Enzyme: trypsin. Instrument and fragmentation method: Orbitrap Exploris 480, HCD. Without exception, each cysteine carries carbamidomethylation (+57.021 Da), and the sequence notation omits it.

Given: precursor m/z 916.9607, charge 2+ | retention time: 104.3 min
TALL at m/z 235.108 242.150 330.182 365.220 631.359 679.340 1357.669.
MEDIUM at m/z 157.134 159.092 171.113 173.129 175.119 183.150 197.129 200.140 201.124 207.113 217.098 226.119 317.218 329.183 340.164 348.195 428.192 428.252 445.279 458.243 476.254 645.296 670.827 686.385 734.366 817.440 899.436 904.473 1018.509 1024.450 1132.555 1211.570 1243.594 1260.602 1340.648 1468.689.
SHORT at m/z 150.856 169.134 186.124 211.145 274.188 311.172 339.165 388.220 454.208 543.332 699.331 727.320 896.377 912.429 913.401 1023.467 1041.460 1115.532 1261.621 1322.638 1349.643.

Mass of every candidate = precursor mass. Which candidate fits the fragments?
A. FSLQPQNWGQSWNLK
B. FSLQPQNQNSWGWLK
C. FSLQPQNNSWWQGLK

Answer: C
Matched b and y ion counts: 8 for A, 8 for B and 13 for C.

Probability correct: 99%
Assigned peaks:
159.092 → immonium W
171.113 → internal-GL
173.129 → internal-SL-CO
201.124 → internal-SL
207.113 → a2
217.098 → b2-H2O
226.119 → internal-QP
235.108 → b2
242.150 → internal-LQ
311.172 → internal-SLQ-H2O
317.218 → y3
329.183 → internal-SLQ
330.182 → b3-H2O
340.164 → internal-PQN
348.195 → b3
428.252 → y4-NH3
445.279 → y4
454.208 → internal-PQNN
458.243 → b4-H2O
476.254 → b4
631.359 → y5
670.827 → y11-NH3²⁺
679.340 → y11²⁺
727.320 → internal-PQNNSW
734.366 → y12-H2O²⁺
817.440 → y6
904.473 → y7
912.429 → b8-NH3
1018.509 → y8
1115.532 → y9-NH3
1132.555 → y9
1243.594 → y10-NH3
1260.602 → y10
1340.648 → y11-NH3
1357.669 → y11
1468.689 → y12-NH3